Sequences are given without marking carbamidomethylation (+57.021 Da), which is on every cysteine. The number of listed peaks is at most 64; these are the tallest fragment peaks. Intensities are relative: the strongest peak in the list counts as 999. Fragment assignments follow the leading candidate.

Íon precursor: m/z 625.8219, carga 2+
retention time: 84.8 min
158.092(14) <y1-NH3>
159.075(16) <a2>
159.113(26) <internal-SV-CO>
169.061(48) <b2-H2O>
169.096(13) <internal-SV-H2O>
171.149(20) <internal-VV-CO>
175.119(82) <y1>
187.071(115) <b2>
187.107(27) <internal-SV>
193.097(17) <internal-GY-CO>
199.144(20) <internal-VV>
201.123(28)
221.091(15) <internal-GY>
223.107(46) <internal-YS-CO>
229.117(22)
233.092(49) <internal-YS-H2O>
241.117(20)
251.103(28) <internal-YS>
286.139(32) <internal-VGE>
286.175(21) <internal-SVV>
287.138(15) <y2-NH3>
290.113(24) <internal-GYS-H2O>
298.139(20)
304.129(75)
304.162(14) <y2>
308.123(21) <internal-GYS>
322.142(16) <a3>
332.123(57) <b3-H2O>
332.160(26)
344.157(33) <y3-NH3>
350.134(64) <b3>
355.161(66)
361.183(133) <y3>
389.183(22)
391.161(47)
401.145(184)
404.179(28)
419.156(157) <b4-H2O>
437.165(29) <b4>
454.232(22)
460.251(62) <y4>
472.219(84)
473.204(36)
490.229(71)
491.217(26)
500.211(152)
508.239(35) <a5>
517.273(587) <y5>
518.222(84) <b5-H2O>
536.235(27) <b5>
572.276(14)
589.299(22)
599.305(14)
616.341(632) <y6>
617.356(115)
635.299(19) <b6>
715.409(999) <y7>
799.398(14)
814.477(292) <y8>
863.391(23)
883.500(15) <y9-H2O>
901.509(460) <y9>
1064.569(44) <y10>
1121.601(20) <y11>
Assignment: EGYSVVVGVGER (almost certain, 99%)
PTMs: none
Theoretical neutral mass: 1249.6303 Da
Precursor mass error: -0.8 ppm
Intensity explained: 80%
Cleavages seen: 11 of 11
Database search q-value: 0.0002
Protein match: ATP synthase subunit beta (atpD, O67828)
Position in protein: 185-196
Species: Aquifex aeolicus
Measured neutral mass: 1249.629 Da

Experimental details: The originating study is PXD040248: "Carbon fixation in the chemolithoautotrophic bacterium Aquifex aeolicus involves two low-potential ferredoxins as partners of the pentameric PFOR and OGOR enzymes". The material is from Aquifex aeolicus. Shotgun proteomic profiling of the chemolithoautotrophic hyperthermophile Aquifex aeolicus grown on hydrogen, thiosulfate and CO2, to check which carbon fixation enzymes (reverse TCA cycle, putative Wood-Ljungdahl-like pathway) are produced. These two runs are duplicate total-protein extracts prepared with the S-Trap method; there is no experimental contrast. Sample details: strain: VF5; material: cells; medium: SME mineral medium with thiosulfate under H2/CO2; time: late exponential phase; extract: total protein extract (5% SDS), S-Trap digestion. The peptides come from proteins digested with trypsin. Note that the data were acquired on Q Exactive with HCD fragmentation.